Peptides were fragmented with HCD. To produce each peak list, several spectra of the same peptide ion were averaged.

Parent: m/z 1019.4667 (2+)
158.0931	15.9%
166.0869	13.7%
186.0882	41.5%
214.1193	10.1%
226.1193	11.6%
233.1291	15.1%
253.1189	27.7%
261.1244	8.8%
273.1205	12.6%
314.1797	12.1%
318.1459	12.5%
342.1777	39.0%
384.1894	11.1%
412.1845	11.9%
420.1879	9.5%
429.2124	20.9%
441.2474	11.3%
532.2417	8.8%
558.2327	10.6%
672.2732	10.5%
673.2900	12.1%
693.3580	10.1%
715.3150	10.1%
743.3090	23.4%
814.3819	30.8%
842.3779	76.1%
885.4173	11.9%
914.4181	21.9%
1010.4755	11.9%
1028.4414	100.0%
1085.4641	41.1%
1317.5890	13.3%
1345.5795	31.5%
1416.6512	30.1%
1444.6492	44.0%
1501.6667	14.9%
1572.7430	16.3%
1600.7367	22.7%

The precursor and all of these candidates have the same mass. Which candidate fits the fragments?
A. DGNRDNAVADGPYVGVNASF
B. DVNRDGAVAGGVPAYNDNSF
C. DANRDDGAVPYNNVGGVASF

The peptide is DGNRDNAVADGPYVGVNASF (A). Matched b and y ions: 14 for A, 2 for B and 4 for C.

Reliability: 99%
Assignments: 158.0931: internal NA-CO | 166.0869: y1 | 186.0882: internal NA | 214.1193: internal VN | 233.1291: internal PY-CO | 253.1189: y2 | 261.1244: internal PY | 273.1205: internal NAS | 318.1459: internal GPY | 342.1777: internal GVNA | 420.1879: y4-H2O | 558.2327: b5 | 672.2732: b6 | 673.2900: b13++ | 693.3580: y7 | 715.3150: a7 | 743.3090: b7 | 814.3819: a8 | 842.3779: b8 | 1028.4414: b10 | 1085.4641: b11 | 1317.5890: a13 | 1345.5795: b13 | 1416.6512: a14 | 1444.6492: b14 | 1501.6667: b15 | 1572.7430: a16 | 1600.7367: b16